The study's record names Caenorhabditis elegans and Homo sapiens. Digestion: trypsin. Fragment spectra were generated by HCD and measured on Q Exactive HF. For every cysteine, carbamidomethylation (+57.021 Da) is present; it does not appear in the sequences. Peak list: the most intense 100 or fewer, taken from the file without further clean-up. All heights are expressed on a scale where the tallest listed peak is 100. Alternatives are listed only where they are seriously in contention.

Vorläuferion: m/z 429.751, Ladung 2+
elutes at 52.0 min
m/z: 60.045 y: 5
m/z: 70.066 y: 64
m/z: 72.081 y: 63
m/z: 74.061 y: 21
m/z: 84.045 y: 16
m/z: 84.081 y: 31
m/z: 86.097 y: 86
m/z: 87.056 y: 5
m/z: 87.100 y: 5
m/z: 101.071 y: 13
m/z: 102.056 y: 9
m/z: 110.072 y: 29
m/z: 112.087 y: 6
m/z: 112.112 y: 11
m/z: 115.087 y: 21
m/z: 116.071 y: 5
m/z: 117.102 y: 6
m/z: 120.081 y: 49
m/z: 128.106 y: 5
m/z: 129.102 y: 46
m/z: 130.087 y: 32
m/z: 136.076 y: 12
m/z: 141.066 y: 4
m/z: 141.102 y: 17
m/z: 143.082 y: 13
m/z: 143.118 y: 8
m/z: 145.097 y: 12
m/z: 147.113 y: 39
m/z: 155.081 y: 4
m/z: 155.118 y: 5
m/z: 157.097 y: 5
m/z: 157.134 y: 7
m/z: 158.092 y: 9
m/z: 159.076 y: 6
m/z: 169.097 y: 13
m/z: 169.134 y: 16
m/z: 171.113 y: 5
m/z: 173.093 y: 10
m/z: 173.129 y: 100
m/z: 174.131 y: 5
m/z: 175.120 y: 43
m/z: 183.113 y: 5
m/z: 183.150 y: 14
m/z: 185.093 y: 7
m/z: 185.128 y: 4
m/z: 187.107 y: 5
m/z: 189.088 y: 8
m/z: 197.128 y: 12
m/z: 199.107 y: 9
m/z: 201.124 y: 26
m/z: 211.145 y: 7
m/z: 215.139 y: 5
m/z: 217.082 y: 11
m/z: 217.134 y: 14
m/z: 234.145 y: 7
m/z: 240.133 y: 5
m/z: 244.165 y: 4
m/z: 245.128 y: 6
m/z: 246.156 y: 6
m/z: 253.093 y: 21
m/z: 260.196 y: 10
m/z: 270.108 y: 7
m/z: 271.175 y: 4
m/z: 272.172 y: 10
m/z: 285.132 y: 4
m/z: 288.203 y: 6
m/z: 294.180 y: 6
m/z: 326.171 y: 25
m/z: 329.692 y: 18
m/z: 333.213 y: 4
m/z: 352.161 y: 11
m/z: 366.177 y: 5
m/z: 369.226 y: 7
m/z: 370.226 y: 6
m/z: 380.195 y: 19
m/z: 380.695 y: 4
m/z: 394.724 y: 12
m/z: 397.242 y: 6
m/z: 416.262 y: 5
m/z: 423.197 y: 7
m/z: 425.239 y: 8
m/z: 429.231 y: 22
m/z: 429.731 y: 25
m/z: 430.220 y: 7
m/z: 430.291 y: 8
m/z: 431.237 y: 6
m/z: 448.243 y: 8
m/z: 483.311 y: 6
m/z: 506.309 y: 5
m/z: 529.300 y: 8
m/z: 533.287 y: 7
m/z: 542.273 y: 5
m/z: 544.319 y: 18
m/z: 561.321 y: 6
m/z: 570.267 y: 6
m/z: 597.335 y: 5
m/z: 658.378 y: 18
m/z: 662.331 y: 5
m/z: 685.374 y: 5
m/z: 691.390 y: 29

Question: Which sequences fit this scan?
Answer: TVPLDVSK (0.99)

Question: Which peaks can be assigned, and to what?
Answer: {"147.113": "y1", "234.145": "y2", "333.213": "y3", "448.243": "y4", "561.321": "y5", "658.378": "y6", "329.692": "y6++", "201.124": "b2", "129.102": "y1-H2O", "130.087": "y1-NH3", "183.113": "b2-H2O", "74.061": "a1", "173.129": "a2", "326.171": "internal-PLD", "425.239": "internal-VPLD", "60.045": "imm. S", "70.066": "imm. P", "72.081": "imm. V", "84.081": "imm. K-NH3", "86.097": "imm. L/I", "87.100": "imm. L/I M+1", "174.131": "a2 M+1"}

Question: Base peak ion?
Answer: Peak at m/z 173.129, assigned a2: the first 2 residues (TV), charge 1+, minus CO.

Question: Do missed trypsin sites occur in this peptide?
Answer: No missed sites.